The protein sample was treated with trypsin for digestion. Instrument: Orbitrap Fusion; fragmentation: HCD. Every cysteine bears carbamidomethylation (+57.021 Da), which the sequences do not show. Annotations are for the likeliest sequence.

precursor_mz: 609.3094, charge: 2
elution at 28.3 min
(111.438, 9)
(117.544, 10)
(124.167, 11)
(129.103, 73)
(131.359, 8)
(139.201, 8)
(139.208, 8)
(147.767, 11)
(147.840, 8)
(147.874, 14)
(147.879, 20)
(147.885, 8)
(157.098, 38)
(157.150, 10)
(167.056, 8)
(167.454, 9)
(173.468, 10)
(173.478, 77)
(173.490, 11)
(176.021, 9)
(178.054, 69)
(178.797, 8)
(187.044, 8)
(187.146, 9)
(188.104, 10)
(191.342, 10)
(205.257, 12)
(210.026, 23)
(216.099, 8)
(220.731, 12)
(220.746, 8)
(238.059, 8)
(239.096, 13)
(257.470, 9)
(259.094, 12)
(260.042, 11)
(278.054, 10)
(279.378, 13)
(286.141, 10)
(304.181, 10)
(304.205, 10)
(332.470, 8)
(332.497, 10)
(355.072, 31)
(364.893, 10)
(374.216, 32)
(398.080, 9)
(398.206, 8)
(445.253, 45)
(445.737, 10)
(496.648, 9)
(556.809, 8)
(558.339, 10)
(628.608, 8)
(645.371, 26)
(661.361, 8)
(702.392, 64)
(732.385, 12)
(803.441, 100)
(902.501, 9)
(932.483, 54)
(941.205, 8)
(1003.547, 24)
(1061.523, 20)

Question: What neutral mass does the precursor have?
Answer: The value is 1216.604 Da, the product of (m/z − 1.00728) and 2.

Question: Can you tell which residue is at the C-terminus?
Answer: R, that is, arginine.

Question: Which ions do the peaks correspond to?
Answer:
y4 374.216
y5 +A 445.253
y6 +L 558.339
y7 +S 645.371
y8 +G 702.392
y9 +T 803.441
y10 +E 932.483
y11 +E 1061.523
b2 +GV 157.098
b3 +E 286.141
a2 129.103
int EE 259.094

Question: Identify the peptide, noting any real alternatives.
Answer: GVEETGSLAGAAR (very high, 99%)

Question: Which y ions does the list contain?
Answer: y4, y5, y6, y7, y8, y9, y10 and y11.

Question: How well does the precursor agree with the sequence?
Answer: Theory gives m/z 609.3097; the error is then -0.4 ppm.

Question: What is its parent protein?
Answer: Molybdenum-binding protein, HTH domain (DVU_1561, Q72BS3), residues 32 to 44.